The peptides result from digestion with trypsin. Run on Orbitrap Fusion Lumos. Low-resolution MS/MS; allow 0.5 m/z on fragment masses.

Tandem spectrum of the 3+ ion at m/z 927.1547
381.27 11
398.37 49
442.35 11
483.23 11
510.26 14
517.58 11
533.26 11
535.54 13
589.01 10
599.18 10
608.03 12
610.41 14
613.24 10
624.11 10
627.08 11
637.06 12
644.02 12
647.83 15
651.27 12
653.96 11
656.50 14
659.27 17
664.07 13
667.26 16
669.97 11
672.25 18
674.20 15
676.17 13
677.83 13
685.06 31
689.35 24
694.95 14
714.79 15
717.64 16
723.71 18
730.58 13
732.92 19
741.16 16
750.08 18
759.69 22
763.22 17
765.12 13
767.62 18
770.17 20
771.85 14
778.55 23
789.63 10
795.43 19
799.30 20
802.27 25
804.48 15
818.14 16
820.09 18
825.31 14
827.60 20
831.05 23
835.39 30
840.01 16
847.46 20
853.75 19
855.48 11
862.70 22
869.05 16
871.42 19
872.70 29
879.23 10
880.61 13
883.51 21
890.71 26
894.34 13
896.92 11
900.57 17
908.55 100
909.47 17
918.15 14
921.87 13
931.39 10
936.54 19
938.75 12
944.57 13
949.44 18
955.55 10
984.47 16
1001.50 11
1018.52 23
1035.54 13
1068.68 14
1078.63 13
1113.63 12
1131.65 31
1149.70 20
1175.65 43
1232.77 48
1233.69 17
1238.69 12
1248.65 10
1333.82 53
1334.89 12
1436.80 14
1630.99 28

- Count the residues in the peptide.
  Length: 26 residues.

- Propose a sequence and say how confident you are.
  * IGQEM(+15.99)NLFSIPTVTGPGLPLYHPPGK: 99%

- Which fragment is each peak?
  {"398.37": "y_4", "908.55": "y_8", "1078.63": "y_10", "1175.65": "y_11", "1232.77": "y_12", "767.62": "y_15(2+)", "1630.99": "y_16", "872.70": "y_17(2+)", "689.35": "b_6", "949.44": "b_8", "1149.70": "b_10", "936.54": "b_18(2+)", "381.27": "y_4-NH3", "1018.52": "b_9-H2O", "1131.65": "b_10-H2O", "1333.82": "y_13 or y_25(2+)", "909.47": "y_8 isotope", "1233.69": "y_12 isotope"}

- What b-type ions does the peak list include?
  b6, b8, b10 and b18.